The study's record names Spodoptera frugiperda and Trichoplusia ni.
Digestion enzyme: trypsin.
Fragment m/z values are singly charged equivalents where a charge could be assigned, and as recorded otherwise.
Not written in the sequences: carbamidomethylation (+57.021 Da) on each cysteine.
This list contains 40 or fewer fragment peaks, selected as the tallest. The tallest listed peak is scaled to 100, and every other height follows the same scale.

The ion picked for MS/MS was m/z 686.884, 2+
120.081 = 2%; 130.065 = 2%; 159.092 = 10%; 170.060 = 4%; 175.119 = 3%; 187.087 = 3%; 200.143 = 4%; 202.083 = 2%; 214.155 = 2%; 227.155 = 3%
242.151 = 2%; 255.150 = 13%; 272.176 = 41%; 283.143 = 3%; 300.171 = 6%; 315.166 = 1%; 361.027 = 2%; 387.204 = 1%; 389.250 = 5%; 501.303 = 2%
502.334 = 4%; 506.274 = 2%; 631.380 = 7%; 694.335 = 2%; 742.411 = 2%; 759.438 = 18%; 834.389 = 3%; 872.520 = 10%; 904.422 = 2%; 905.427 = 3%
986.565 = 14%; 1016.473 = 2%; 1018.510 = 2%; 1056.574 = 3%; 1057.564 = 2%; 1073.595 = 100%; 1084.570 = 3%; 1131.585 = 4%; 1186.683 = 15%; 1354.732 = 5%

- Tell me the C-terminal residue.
  That is arginine (R).

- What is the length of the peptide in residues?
  Residues: 11.

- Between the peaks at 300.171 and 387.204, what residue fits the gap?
  For a gap of 87.033, the match is serine (S), with residue mass 87.032.

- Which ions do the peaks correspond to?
  y1 +R at 175.119, y3 +TL at 389.250, y4 +I at 502.334, y5 +E at 631.380, y6 +Q at 759.438, y7 +L at 872.520, y8 +N at 986.565, y9 +S at 1073.595, y10 +I at 1186.683, b2 +WI at 300.171, b3 +S at 387.204, y6-NH3 at 742.411, y9-NH3 at 1056.574, a2 at 272.176, internal SN at 202.083, internal LQ-CO at 214.155, internal LQ at 242.151, internal ISN at 315.166, imm W at 159.092

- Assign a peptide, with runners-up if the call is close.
  WISNLQEITLR, 99%